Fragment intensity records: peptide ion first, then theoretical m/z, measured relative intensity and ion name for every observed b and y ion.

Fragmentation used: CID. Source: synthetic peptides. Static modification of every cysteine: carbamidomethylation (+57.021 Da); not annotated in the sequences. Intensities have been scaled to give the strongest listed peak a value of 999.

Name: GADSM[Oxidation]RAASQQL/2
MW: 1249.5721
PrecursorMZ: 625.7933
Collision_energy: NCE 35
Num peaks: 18
244.093 20 b3
260.160 140 y2
387.217 20 y7++
388.219 80 y3
475.251 290 y4
478.160 40 b5
496.217 120 b10++
546.288 180 y5
560.246 999 b11++
561.764 180 y10++
597.283 10 y11++
634.261 60 b6
705.298 130 b7
773.426 30 y7
776.336 579 b8
863.368 190 b9
920.462 20 y8
991.426 420 b10

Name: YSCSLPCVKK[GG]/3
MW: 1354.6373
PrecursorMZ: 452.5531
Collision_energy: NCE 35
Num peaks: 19
244.663 20 y3++
251.103 170 b2
261.156 80 y1
324.679 20 y4++
373.205 999 y5++
389.251 140 y2
411.133 70 b3
429.747 130 y6++
473.263 110 y7++
488.319 150 y3
498.165 80 b4
548.252 130 b9++
553.278 589 y8++
596.794 300 y9++
611.249 200 b5
648.350 160 y4
708.302 70 b6
745.403 230 y5
858.487 10 y6

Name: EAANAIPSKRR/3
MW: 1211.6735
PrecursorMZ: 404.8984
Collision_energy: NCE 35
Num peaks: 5
322.204 500 y5++
378.746 999 y6++
414.264 500 y7++
471.286 250 y8++
506.804 500 y9++

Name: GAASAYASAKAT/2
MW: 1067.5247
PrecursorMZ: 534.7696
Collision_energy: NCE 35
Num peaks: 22
191.103 210 y2
200.103 50 b3
287.135 80 b4
319.198 160 y3
358.172 250 b5
390.235 140 y4
391.706 20 y8++
439.722 370 b10++
470.740 80 y10++
475.241 639 b11++
477.267 270 y5
521.235 190 b6
548.304 310 y6
592.273 240 b7
679.305 130 b8
711.367 470 y7
750.342 290 b9
782.404 100 y8
869.436 100 y9
878.437 999 b10
940.473 30 y10
949.474 899 b11

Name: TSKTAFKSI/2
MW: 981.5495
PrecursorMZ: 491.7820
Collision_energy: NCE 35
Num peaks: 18
189.087 80 b2
219.134 519 y2
283.171 20 y5++
317.182 190 b3
347.229 230 y3
382.719 140 b7++
397.742 989 y7++
418.230 250 b4
426.235 509 b8++
441.258 350 y8++
494.297 20 y4
565.334 410 y5
636.335 430 b6
666.382 999 y6
764.430 859 b7
794.477 210 y7
851.462 40 b8
881.509 20 y8

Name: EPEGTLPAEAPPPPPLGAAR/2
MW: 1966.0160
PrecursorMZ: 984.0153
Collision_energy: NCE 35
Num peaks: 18
487.299 30 y5
627.298 80 b6
670.870 70 y14++
681.404 30 y7
727.412 30 y15++
778.457 60 y8
795.388 10 b8
870.968 10 y18++
875.510 130 y9
924.431 50 b9
972.562 999 y10
995.468 100 b10
1043.600 230 y11
1092.521 20 b11
1172.642 70 y12
1243.679 20 y13
1340.732 639 y14
1453.816 20 y15